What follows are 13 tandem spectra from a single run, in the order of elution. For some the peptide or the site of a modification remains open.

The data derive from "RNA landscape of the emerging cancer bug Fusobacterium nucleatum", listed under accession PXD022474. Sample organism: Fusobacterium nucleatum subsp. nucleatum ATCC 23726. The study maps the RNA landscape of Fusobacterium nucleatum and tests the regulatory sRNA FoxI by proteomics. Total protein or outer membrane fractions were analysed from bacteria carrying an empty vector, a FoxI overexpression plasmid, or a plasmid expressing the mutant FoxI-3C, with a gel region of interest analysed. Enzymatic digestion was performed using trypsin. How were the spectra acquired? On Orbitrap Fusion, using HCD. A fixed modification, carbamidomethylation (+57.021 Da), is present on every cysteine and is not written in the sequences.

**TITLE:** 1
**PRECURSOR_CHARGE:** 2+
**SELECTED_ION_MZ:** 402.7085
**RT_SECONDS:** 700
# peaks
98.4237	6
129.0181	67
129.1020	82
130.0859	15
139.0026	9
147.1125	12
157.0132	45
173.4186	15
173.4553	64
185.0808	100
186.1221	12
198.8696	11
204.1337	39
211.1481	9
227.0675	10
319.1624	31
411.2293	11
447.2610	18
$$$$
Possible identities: {"IEDKDGK": 0.90}
Assigned peaks:
y1-H2O	129.1020
y2	204.1337
y3	319.1624
y4	447.2610
y1-NH3	130.0859
y1	147.1125
y2-H2O	186.1221

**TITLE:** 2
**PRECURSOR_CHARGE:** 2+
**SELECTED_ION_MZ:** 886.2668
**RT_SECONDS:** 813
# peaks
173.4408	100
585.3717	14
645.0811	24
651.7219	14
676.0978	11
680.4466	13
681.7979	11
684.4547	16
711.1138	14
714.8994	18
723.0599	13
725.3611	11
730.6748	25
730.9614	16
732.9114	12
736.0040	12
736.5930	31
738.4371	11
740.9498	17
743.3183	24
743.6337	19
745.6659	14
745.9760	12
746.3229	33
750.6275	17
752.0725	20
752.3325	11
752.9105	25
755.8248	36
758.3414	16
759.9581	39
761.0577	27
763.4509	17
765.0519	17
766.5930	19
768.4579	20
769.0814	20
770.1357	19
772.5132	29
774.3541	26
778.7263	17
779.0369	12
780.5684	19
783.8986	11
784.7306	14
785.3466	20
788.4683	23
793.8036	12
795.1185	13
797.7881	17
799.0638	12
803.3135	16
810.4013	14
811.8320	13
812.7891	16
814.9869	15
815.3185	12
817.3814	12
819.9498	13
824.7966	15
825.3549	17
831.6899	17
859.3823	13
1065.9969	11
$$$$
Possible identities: no reliable match

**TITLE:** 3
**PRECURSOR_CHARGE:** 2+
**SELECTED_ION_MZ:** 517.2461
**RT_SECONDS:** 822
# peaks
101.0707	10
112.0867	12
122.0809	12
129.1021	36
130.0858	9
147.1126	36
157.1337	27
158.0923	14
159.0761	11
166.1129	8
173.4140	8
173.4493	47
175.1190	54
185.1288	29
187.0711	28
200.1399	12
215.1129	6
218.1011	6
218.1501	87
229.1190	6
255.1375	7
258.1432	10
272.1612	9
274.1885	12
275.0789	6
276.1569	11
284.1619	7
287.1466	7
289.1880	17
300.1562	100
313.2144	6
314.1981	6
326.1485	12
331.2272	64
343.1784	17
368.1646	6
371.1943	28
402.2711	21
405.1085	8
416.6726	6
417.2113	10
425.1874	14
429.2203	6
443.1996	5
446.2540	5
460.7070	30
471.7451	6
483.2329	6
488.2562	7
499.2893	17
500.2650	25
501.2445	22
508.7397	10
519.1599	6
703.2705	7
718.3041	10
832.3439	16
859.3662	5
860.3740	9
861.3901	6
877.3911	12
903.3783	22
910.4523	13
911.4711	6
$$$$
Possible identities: {"IANCEDRR": 0.95}
Assigned peaks:
y1	175.1190
y7^2	460.7070
b2	185.1288
a2	157.1337
y7-NH3	903.3783
y6-NH3	832.3439
y1-NH3	158.0923
y6^2	425.1874
imm R-NH3	112.0867
parent-NH3^2	508.7397
y5-NH3	718.3041
int(CED)	405.1085
b6	703.2705
y2-NH3	314.1981
y6-NH3^2	416.6726
y3-NH3	429.2203
y5^2	368.1646
b7	859.3662
y3	446.2540

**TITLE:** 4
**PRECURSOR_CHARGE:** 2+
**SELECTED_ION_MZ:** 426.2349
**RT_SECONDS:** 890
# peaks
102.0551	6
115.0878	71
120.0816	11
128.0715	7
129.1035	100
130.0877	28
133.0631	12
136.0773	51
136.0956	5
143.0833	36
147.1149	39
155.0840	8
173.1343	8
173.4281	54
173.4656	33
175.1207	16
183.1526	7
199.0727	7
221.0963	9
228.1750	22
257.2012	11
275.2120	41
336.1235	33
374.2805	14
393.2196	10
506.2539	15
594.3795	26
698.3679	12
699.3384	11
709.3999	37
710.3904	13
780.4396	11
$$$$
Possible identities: {"AADGYVKK": 0.90}
Assigned peaks:
y1-H2O	129.1035
a2	115.0878
imm Y	136.0773
y2	275.2120
y1	147.1149
y6	709.3999
b2	143.0833
int(DGY)	336.1235
y1-NH3	130.0877
int(VK)	228.1750
y3	374.2805
y2-H2O	257.2012
y7	780.4396
int(GY)	221.0963

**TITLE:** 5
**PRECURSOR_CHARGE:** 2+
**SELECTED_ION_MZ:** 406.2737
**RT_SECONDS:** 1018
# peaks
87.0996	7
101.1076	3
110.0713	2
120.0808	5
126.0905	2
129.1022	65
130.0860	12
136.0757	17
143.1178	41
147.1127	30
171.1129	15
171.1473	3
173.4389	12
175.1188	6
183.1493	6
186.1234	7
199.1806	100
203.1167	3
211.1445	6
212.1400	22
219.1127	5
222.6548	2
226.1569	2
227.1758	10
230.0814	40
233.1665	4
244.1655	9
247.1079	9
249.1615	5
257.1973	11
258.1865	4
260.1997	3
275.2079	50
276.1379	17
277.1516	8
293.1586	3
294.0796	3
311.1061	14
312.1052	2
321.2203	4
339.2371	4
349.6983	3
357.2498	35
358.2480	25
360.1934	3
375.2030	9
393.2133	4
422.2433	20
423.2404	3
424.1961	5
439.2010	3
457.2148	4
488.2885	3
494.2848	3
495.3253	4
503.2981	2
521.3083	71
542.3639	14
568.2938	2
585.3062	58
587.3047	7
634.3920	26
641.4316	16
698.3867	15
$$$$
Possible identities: {"AVVGKPIK": 0.75}
Assigned peaks:
y1-H2O	129.1022
a2	143.1178
y3	357.2498
y1	147.1127
y6	641.4316
b2	171.1129
y5	542.3639
y1-NH3	130.0860
y3-H2O	339.2371
y6^2	321.2203
y2	260.1997
imm K	101.1076

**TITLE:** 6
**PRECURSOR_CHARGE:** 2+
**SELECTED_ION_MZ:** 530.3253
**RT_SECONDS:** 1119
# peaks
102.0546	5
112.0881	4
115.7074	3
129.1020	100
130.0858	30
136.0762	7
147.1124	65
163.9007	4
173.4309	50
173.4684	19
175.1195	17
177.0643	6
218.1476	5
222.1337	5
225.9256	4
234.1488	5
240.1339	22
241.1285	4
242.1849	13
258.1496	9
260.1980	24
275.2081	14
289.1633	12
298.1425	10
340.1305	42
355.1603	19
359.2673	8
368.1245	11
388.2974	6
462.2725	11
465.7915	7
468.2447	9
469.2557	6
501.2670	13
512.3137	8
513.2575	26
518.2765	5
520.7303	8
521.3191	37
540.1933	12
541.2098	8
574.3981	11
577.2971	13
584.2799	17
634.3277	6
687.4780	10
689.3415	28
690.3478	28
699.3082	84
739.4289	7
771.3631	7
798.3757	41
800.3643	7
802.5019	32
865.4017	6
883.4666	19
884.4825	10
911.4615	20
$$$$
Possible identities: {"EKDLSVLKK": 0.90}
Assigned peaks:
y1-H2O	129.1020
y1	147.1124
parent-H2O^2	521.3191
y7	802.5019
y1-NH3	130.0858
b2-H2O	240.1339
b3-H2O	355.1603
y2	275.2081
y5	574.3981
y6	687.4780
b4-H2O	468.2447
b2	258.1496
y3	388.2974
a1	102.0546
Likely also present: RTPNDDVLK [z=2] - y2 260.1980, y3 359.2673, b4 469.2557, b5 584.2799, b6 699.3082, b7 798.3757, b8 911.4615

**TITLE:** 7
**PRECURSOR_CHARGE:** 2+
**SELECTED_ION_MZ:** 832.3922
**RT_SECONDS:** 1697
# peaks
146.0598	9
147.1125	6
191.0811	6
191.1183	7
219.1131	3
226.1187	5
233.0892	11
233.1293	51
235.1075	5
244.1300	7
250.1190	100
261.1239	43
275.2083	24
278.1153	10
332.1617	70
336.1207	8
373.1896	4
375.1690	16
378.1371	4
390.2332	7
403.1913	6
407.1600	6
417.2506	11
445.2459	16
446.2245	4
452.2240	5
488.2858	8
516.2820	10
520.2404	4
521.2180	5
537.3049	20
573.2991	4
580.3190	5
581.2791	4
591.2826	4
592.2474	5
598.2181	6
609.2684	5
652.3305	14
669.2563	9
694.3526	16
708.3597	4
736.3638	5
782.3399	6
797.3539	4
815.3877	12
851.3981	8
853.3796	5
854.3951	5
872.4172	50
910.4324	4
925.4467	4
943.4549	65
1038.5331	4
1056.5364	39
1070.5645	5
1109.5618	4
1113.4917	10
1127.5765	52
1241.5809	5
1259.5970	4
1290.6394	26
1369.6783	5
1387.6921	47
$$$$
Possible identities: unassigned
A peptide near this m/z would explain some peaks: NYPYALAGYDFDKK [z=2] - y1 147.1125, y2 275.2083, b2 278.1153, b3 375.1690, y3 390.2332, y4 537.3049, b5 609.2684, y5 652.3305, y6 815.3877, y7 872.4172, y8 943.4549, y9 1056.5364, y10 1127.5765, y11 1290.6394, y12 1387.6921

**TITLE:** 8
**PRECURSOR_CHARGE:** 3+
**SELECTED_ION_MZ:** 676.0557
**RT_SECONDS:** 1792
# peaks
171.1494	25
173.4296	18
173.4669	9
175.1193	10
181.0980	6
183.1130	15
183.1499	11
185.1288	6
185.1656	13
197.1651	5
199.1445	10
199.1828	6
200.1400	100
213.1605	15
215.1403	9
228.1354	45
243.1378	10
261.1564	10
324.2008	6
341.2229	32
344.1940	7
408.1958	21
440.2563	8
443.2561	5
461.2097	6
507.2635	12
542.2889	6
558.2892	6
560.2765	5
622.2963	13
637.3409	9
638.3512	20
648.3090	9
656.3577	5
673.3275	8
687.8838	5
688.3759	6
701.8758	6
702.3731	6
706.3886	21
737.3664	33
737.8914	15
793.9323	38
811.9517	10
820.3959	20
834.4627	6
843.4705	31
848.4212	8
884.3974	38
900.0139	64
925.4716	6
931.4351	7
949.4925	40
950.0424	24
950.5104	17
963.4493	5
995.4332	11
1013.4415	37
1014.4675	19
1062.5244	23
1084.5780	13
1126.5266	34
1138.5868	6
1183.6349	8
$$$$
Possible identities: {"KVIVIAEEIVTEEEIRR": 0.80}
Assigned peaks:
y15^2	900.0139
y13^2	793.9323
y12^2	737.3664
y14^2	843.4705
y8-H2O^2	507.2635
y1	175.1193
y10^2	637.3409
y14-H2O^2	834.4627
y11^2 13C	702.3731
y11^2	701.8758

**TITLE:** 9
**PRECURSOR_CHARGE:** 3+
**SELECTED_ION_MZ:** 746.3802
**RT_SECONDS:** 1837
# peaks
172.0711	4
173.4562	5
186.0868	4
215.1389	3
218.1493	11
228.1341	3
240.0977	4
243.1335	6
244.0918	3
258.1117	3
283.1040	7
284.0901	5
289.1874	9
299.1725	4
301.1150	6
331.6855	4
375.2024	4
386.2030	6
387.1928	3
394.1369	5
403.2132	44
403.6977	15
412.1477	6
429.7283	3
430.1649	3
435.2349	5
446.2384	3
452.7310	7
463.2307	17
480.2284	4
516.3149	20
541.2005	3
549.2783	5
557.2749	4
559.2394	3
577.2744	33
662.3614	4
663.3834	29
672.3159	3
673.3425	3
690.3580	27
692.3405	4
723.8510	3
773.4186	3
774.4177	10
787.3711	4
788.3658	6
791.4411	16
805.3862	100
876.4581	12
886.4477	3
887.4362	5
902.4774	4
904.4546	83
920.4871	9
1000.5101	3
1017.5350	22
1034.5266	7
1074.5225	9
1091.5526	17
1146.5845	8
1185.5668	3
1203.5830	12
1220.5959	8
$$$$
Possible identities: not identified

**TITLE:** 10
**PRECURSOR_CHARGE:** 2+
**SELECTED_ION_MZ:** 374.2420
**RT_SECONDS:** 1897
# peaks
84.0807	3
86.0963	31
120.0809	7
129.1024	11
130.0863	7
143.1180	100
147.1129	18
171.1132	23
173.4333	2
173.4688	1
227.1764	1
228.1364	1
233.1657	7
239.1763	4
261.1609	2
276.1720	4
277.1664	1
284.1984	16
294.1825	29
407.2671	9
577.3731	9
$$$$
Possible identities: {"GIGILFK": 0.85}
Assigned peaks:
a2	143.1180
imm L/I	86.0963
y2	294.1825
b2	171.1132
y1	147.1129
int(IGI)	284.1984
y1-H2O	129.1024
y5	577.3731
y3	407.2671
int(LF-CO)	233.1657
imm F	120.0809
y1-NH3	130.0863
y2-H2O	276.1720
imm K-NH3	84.0807
int(LF)	261.1609
b3	228.1364
int(IL)	227.1764

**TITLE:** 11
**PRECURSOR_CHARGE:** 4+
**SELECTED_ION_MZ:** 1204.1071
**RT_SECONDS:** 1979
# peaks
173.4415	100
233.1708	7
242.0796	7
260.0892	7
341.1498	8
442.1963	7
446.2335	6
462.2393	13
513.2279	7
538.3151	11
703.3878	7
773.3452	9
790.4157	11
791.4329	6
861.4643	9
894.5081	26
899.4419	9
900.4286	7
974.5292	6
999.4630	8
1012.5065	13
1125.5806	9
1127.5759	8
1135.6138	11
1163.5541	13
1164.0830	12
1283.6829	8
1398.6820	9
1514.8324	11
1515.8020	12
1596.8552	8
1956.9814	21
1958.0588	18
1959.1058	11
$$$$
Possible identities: unassigned

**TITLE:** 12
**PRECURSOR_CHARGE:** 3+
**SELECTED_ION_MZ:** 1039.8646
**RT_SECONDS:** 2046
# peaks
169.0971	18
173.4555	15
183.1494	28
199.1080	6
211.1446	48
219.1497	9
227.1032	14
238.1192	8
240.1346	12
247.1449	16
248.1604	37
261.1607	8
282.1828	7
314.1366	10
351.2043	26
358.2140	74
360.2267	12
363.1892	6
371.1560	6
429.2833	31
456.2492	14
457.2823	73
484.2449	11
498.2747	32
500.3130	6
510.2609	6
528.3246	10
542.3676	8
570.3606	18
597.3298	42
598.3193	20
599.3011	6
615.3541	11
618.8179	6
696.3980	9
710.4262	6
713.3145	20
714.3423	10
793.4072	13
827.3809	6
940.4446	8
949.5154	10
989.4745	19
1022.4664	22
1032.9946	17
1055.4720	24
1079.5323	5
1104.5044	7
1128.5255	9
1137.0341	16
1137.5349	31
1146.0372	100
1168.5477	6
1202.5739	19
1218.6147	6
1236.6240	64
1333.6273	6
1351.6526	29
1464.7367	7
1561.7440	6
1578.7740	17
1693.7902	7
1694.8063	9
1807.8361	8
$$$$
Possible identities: no confident match
A peptide near this m/z would explain some peaks: VSAPLFVIPESGLNDNLNGTERPVSFDTK [z=3] - y2 248.1604, y3 363.1892, b6 615.3541, y7 793.4072, y8 949.5154, y11 1236.6240

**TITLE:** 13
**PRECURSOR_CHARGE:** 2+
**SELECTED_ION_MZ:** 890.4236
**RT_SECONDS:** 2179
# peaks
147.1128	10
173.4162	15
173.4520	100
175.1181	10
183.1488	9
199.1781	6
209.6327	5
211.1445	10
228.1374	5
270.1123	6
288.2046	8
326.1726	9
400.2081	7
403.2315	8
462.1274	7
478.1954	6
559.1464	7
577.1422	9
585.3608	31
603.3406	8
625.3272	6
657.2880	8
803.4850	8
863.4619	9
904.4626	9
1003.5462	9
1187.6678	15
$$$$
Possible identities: not identified